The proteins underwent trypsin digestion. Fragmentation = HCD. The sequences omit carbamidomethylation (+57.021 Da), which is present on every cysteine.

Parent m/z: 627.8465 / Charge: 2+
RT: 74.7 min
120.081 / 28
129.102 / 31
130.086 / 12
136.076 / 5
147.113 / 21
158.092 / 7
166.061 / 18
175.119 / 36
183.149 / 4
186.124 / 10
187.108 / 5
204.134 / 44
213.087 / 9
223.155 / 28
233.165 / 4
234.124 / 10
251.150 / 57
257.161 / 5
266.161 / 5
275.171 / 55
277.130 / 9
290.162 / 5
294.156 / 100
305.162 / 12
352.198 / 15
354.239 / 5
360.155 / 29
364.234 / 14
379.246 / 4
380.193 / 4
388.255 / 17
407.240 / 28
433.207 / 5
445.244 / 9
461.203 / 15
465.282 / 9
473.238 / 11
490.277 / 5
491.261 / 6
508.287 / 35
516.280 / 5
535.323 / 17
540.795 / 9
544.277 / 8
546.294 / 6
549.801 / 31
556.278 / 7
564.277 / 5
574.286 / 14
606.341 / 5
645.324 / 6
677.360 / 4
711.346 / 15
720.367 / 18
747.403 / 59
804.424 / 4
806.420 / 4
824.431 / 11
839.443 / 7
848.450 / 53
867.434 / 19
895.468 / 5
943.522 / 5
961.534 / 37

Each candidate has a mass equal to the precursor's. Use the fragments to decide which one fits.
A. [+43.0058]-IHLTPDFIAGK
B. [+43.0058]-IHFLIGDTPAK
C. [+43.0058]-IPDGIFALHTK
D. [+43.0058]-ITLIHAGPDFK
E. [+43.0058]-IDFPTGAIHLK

Which one? A, [+43.0058]-IHLTPDFIAGK. In terms of matched b and y ions, the counts are 14 for A, 5 for B, 2 for C, 2 for D and 2 for E.

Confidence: very strong, 99%
Ions assigned: F immonium 120.08; a1 129.10; y1-NH3 130.09; y1 147.11; y2-H2O 186.12; y2-NH3 187.11; y2 204.13; int. PD 213.09; int. HL-CO 223.16; int. HL 251.15; y3-H2O 257.16; a2 266.16; y3 275.17; b2 294.16; int. HLT 352.20; int. PDF 360.16; a3 379.25; y4 388.26; b3 407.24; int. TPDF 461.20; int. PDFI 473.24; b4-H2O 490.28; b4 508.29; y5 535.32; y10-H2O(2+) 540.80; int. PDFIA 544.28; y10(2+) 549.80; b6 720.37; y7 747.40; a7 839.44; y8 848.45; b7 867.43; y9-H2O 943.52; y9 961.53